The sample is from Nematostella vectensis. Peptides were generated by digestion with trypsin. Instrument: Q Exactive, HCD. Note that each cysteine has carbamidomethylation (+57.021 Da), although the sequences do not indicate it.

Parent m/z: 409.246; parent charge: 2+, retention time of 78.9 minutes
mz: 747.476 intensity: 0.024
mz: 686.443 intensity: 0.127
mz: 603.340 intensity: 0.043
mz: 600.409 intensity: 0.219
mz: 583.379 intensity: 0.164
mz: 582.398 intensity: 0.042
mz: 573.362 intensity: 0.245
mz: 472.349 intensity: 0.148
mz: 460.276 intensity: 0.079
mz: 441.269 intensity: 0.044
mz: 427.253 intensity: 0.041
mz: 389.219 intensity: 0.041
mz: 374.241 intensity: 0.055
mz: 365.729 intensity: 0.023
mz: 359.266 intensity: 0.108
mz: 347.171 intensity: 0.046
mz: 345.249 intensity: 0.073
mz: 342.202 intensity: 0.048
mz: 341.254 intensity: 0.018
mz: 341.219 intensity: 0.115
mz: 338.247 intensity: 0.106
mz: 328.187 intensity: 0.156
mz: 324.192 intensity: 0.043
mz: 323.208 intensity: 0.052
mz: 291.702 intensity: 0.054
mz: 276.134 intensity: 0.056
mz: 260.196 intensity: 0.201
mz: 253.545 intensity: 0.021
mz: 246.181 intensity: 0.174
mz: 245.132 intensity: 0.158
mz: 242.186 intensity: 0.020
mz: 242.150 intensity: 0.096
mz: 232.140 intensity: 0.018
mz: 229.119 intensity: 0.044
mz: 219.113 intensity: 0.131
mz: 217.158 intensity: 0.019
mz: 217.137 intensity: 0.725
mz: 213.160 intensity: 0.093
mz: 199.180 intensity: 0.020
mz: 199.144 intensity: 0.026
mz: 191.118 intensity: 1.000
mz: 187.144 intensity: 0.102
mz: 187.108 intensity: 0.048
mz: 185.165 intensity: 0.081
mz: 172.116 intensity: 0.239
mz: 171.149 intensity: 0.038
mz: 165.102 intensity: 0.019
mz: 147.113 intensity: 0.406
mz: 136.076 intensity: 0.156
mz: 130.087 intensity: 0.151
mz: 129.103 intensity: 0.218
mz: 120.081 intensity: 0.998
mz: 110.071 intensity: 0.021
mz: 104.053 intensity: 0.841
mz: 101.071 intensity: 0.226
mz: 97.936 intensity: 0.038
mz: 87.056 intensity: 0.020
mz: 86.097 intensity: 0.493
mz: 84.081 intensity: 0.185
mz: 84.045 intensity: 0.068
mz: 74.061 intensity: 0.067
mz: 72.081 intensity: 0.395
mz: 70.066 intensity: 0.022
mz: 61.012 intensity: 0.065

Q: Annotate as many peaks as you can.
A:
| m/z | ion |
|---|---|
| 104.05 | immonium M |
| 217.14 | a2 |
| 86.10 | immonium L/I |
| 147.11 | y1 |
| 72.08 | immonium V |
| 573.36 | y5 |
| 129.10 | y1-H2O |
| 84.08 | immonium K-NH3 |
| 246.18 | y2 |
| 245.13 | b2 |
| 328.19 | internal-LDV |
| 130.09 | y1-NH3 |
| 686.44 | y6 |
| 460.28 | y4 |
| 345.25 | y3 |
| 342.20 | internal-LLD |
| 441.27 | internal-LLDV |
| 427.25 | internal-LDVV |

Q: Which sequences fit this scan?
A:
  MLLDVVK - confident
Further peaks fit a co-eluting peptide: AFQLVLK, charge 2, m/z 409.76; its peaks: b2 219.11, y2 260.20, b3 347.17, y3 359.27, y4 472.35, y5 600.41, y6 747.48